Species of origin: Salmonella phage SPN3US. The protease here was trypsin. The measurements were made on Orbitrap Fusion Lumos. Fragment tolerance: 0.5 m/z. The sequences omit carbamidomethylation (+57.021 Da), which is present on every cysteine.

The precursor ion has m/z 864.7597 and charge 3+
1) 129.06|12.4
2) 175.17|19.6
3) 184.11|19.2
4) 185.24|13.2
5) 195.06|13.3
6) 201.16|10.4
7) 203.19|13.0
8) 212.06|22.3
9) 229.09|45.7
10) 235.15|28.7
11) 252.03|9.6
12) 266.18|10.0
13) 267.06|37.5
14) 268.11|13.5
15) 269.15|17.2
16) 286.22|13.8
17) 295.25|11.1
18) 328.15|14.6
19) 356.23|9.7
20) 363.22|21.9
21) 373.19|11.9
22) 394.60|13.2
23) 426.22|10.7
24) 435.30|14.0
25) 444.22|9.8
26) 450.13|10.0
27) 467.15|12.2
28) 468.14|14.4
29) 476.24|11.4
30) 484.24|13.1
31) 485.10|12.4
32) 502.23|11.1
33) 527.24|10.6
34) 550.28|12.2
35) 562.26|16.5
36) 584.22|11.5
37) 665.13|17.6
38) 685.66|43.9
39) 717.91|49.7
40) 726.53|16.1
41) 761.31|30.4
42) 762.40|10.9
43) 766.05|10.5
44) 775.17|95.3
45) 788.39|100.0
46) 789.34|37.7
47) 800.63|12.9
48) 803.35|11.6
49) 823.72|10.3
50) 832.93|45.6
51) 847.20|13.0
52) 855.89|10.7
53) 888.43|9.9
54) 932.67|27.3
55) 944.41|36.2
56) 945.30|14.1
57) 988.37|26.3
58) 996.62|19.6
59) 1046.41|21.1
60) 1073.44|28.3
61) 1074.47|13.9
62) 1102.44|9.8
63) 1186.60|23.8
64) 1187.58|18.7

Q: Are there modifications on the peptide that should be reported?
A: Modifications to report: none.

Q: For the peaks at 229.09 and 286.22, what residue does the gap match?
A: The two peaks differ by 57.13; this matches glycine (G), residue mass 57.02.

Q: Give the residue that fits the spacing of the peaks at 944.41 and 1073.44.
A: Here the gap is 129.03, a match for glutamate (E) with its residue mass of 129.04.

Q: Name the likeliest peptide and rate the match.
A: NNGSEVQSLDPHKIEGVPESNVSR
How sure: very strong, 99%

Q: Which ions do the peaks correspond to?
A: 175.17 (y1), 562.26 (y5), 788.39 (y7), 444.22 (y8 2+), 944.41 (y9), 1073.44 (y10), 1186.60 (y11), 726.53 (y13 2+), 775.17 (y14 2+), 932.67 (y17 2+), 996.62 (y18 2+), 229.09 (b2), 286.22 (b3), 373.19 (b4), 502.23 (b5), 766.05 (y14-H2O 2+), 212.06 (b2-NH3), 584.22 (b6-NH3), 201.16 (a2), 789.34 (y7 isotope), 945.30 (y9 isotope), 1074.47 (y10 isotope), 1187.58 (y11 isotope)

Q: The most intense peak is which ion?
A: Peak m/z 788.39 -> y7: the last 7 residues (PESNVSR), charge 1+.

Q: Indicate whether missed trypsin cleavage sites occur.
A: n = 1; after K13.

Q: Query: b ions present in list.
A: b2, b3, b4 and b5.